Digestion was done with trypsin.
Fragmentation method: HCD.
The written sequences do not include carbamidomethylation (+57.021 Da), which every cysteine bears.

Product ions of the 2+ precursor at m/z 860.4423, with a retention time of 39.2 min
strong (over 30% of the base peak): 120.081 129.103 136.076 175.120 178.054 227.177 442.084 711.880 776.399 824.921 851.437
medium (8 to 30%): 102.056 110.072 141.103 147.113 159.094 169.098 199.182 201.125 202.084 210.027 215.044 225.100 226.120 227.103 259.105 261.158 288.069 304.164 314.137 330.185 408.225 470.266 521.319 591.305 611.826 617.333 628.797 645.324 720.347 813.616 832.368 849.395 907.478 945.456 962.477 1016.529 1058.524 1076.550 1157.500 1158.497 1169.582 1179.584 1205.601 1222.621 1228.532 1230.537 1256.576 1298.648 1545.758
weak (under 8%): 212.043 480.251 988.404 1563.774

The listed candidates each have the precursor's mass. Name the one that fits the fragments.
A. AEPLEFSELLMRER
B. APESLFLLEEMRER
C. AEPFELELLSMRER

Pick B, APESLFLLEEMRER. Matches (b and y ions) = 6 for A, 14 for B and 6 for C.

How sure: very high, 99%
Interpreted peaks: 175.120: y1, 304.164: y2, 591.305: y4, 720.347: y5, 849.395: y6, 962.477: y7, 1222.621: y9, 611.826: y9^2+, 711.880: y11^2+, 776.399: y12^2+, 824.921: y13^2+, 169.098: b2, 645.324: b6, 1545.758: b13, 832.368: y6-NH3, 945.456: y7-NH3, 1058.524: y8-NH3, 1205.601: y9-NH3, 480.251: b5-H2O, 141.103: a2, 617.333: a6, 851.437: parent-H2O^2+, 199.182: int(LL-CO), 201.125: int(SL), 227.103: int(PE), 227.177: int(LL), 314.137: int(PES), 102.056: E immonium, 120.081: F immonium